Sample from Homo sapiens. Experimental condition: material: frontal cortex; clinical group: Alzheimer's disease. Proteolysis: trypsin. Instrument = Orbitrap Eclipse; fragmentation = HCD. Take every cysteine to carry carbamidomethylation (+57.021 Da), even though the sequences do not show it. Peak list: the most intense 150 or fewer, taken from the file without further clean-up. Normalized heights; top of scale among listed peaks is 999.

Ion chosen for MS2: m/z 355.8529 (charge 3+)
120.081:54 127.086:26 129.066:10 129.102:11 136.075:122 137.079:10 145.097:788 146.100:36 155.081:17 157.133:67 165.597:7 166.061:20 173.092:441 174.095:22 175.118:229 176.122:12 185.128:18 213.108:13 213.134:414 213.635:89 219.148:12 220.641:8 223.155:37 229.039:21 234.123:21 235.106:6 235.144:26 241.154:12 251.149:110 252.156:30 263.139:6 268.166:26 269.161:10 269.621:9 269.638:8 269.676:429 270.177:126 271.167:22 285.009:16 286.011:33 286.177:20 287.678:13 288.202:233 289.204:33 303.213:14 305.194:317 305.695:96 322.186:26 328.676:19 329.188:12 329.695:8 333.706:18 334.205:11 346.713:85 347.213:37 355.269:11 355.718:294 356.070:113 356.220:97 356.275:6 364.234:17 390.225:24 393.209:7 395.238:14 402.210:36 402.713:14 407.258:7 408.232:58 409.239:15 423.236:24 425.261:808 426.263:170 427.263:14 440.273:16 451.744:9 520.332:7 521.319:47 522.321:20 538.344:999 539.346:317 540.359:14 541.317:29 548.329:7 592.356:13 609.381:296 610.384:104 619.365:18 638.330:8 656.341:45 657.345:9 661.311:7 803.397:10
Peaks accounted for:
immonium F: 120.081
immonium Y: 136.075
immonium Y 13C: 137.079
y1: 175.118
y1 13C: 176.122
y3^2: 220.641
a2: 235.144
b2: 263.139
y4^2: 271.167
y2: 303.213
y5^2: 328.676
y6-H2O^2: 393.209
y6^2: 402.210
y6^2 13C: 402.713
y3: 440.273
y7^2: 451.744
y4: 541.317
y5-H2O: 638.330
y5: 656.341
y5 13C: 657.345
Peptide: YVFDTHKR - probable, 90%
Precursor mass error: -3.2 ppm | Matched intensity: 9% | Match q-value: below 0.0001 | Source protein: Selenocysteine-specific elongation factor (EEFSEC, P57772) | Neutral mass: 1064.537 Da